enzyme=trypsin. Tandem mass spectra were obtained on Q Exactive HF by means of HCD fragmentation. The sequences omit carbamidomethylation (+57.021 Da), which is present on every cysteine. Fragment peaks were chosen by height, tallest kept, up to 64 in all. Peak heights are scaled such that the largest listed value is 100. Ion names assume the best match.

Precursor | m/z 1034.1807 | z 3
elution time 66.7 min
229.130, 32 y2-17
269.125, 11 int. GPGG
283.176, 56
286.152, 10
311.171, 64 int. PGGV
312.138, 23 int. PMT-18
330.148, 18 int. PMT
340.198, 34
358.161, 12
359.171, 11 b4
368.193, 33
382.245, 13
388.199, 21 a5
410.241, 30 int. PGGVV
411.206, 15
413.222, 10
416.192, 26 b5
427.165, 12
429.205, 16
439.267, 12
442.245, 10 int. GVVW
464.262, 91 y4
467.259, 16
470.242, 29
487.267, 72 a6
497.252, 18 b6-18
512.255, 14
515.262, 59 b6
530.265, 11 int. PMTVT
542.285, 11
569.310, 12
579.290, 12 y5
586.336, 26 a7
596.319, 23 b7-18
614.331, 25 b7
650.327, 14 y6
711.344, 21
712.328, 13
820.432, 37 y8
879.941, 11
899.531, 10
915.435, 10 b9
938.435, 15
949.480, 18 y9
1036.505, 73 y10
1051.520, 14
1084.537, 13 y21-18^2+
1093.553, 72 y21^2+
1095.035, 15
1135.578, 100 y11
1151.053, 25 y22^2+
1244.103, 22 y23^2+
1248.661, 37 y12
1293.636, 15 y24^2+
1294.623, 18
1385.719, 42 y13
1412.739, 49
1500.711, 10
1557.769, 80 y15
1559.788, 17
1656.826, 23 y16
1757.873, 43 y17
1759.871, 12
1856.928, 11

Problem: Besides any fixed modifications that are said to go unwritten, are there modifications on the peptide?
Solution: None.

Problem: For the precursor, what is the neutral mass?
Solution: With 1.00728 as the proton mass, (m/z − 1.00728) × 3 = 3099.520 Da.

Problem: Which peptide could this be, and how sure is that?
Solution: FGPGGVVWDPMTVTVGDHIVSEGLADAFAR
Match probability: 99%

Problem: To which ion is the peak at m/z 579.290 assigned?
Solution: The ion observed at m/z 579.290 is y5. It represents the last 5 residues (DAFAR), charge 1+.

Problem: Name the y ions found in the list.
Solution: y4, y5, y6, y8, y9, y10, y11, y12, y13, y15, y16, y17, y21, y22, y23 and y24.

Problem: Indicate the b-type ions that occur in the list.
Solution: b4, b5, b6, b7 and b9.

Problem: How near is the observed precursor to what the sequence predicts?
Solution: By calculation the m/z is 1034.1781, which means an error of +2.5 ppm.